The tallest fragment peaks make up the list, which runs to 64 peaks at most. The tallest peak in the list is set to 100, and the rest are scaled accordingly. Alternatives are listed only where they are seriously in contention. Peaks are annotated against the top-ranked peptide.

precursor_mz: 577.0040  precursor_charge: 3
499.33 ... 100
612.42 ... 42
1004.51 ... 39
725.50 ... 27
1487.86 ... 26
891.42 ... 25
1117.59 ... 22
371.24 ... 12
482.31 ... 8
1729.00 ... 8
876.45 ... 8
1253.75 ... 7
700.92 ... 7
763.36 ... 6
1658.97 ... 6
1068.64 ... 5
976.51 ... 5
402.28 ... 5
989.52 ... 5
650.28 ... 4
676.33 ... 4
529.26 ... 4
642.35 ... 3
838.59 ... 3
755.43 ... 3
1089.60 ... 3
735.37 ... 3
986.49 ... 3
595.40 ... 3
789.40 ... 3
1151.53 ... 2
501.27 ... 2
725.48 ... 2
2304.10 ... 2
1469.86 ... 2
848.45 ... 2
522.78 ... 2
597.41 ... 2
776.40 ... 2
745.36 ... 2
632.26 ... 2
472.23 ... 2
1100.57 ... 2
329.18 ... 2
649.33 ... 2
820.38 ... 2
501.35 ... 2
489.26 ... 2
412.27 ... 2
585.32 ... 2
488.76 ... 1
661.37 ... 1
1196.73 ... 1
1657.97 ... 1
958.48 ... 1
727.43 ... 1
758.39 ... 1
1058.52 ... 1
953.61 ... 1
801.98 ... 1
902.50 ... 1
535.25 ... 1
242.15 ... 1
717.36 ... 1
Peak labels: y3 (402.28); y4 (499.33); y5 (612.42); y6 (725.50); y7 (838.59); y8 (953.61); y9 (1068.64); y10 (1196.73); y11 (1253.75); y12++ (700.92); y13 (1487.86); y15 (1657.97); b3 (242.15); b4 (329.18); b7 (661.37); b8 (776.40); b9 (891.42); b10 (1004.51); b11 (1117.59); y4-NH3 (482.31); y5-NH3 (595.40); y13-H2O (1469.86); b8-H2O (758.39); b10-H2O (986.49); b11-NH3 (1100.57); a10 (976.51); a11 (1089.60); prec (1729.00)
Peptide candidates: {"AGISFGKDDIIIPVRK": "99%"}
Modifications: none
Chemical formula: C79H133N21O22
Theoretical neutral mass: 1727.9934 Da
Error: -1.9 ppm
Backbone bonds with an ion: 12 of 15
Source protein: DNA-directed RNA polymerase subunit beta' (rpoC, Q9AAU1)
Protein positions: 635-650
Species: Caulobacter vibrioides

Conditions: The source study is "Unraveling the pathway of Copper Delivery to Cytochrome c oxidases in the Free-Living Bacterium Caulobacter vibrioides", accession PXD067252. Organism of origin: Caulobacter vibrioides NA1000. Experimental condition: strain: NA1000; material: whole cells. Cleavage enzyme: trypsin. Acquisition instrument: timsTOF Pro.